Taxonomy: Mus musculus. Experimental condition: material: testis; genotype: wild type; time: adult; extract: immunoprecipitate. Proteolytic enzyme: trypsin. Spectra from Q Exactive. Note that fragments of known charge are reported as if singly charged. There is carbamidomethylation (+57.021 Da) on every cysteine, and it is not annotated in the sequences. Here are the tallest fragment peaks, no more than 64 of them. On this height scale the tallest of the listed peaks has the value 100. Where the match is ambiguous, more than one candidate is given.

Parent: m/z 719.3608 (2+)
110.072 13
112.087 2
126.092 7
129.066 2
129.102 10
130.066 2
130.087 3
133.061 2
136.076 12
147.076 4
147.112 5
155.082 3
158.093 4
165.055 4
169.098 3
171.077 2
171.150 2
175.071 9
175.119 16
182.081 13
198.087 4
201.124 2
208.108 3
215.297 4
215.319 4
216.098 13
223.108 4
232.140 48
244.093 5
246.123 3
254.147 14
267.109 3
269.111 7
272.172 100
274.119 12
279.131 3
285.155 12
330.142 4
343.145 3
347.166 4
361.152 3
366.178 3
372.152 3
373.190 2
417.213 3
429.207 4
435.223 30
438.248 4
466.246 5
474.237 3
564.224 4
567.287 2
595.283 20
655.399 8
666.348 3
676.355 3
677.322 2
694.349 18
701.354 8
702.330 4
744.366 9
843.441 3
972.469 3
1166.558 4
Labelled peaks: y1 (175.12), y2 (272.17), y6 (744.37), y7 (843.44), y8 (972.47), b2 (216.10), b4 (466.25), b5 (595.28), b6 (694.35), b10 (1166.56), y1-NH3 (158.09), b2-H2O (198.09), b6-NH3 (677.32), a4 (438.25), a5 (567.29), internal HE (267.11), internal HEV (366.18), imm. H (110.07), imm. R-NH3 (112.09), imm. Y (136.08)
Call: TNLHEVPYPDPR (confidence 0.99)
Modified residues: none
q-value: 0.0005
Taxon: Mus musculus
Precursor neutral mass: 1436.707 Da
Cleavage: one end was not made by the enzyme